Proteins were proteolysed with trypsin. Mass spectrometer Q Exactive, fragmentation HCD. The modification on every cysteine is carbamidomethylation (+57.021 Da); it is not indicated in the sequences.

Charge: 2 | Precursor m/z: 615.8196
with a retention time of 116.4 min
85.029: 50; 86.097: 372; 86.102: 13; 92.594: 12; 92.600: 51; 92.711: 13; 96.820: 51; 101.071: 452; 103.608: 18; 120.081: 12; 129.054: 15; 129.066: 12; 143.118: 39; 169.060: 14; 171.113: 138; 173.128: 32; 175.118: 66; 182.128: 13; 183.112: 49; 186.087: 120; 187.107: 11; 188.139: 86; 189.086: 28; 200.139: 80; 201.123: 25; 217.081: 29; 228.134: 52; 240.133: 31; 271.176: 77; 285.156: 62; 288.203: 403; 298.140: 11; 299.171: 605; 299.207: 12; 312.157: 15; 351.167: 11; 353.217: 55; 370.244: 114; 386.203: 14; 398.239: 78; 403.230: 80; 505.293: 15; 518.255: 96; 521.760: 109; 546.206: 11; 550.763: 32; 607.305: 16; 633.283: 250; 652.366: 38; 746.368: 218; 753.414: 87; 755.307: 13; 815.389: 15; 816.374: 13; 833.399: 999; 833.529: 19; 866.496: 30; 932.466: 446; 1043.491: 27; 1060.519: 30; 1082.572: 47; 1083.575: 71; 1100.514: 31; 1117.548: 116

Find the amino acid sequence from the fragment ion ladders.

In neutral form, the 2+ precursor at m/z 615.8196 has a mass of 1229.625 Da.

y series, C-terminal residue first, counted from water plus a proton (19.018):
y1 175.118: +156.100 = R
y2 288.203: +113.085 = L/I
y3 403.230: +115.027 = D
y4 518.255: +115.025 = D
y5 633.283: +115.028 = D
y6 746.368: +113.085 = L/I
y7 833.399: +87.031 = S
y8 932.466: +99.067 = V
y9 1060.519: +128.053 = Q
y10 1117.548: +57.029 = G
Final y -> MH+: 113.08 = L/I

Reading from the N-terminal end, the b series starts at a proton (1.007):
b2 171.113: +170.106 = a gap (could be A + V, or G + L/I, in either order)
b3 299.171: +128.058 = Q
b4 398.239: +99.068 = V

With a calculated mass of 1229.625 Da, LGQVSIDDDLR is the matched peptide. The masses do not tell L from I, so that choice is not read from the ladders.

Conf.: very strong
Peak assignments: y1 (175.118); y2 (288.203); y3 (403.230); y4 (518.255); y5 (633.283); y6 (746.368); y7 (833.399); y8 (932.466); y9 (1060.519); y10 (1117.548); b2 (171.113); b3 (299.171); b4 (398.239); y3-NH3 (386.203); y7-H2O (815.389); y7-NH3 (816.374); y9-NH3 (1043.491); y9-H2O++ (521.760); y10-NH3 (1100.514); y10-NH3++ (550.763); a2 (143.118); a3 (271.176); a4 (370.244); precursor-NH3++ (607.305); internal SI-CO (173.128); internal SI-H2O (183.112); internal GQ (186.087); internal VS (187.107); internal QV-CO (200.139); internal SI (201.123); internal QV (228.134); internal GQV (285.156); L/I immonium (86.097); Q immonium (101.071)